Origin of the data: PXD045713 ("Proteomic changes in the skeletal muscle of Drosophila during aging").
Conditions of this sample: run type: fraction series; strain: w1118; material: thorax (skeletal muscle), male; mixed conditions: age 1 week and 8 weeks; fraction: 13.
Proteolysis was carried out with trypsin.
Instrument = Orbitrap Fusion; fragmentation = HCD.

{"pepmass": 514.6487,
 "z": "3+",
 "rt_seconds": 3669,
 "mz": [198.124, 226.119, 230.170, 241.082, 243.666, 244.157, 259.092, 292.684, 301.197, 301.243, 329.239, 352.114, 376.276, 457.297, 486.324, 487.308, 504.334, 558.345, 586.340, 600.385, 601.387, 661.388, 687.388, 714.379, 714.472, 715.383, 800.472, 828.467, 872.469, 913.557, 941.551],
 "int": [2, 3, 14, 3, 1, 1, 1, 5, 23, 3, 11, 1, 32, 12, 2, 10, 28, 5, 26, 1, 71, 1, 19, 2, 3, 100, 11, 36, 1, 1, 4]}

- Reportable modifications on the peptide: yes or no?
  Yes. Mods: a TMT 6/10/11-plex tag on the N-terminus and a TMT 6/10/11-plex tag on K9.

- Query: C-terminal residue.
  Lysine, symbol K.

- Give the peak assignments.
  715.383 = b4 | 601.387 = y3 | 828.467 = b5 | 376.276 = y1 | 504.334 = y2 | 586.340 = b3 | 301.197 = y3++ | 687.388 = a4 | 230.170 = cleaved tag | 457.297 = b2 | 329.239 = b1 | 800.472 = a5 | 487.308 = y2-NH3 | 292.684 = y3-NH3++ | 558.345 = a3 | 941.551 = b6 | 714.472 = y4 | 226.119 = int(PQ) | 301.243 = a1 | 241.082 = int(EE-H2O) | 486.324 = y2-H2O | 198.124 = int(PQ-CO) | 244.157 = y2-NH3++ | 259.092 = int(EE) | 913.557 = a6

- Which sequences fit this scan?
  (+229.16)-VQEEILPQK(+229.16)
Confidence: confident, 99%

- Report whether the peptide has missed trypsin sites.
  No missed cleavages.

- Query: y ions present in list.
  y1, y2, y3 and y4.

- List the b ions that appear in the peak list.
  b1, b2, b3, b4, b5 and b6.

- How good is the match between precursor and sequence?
  Against the calculated m/z of 514.6483, the error is +0.8 ppm.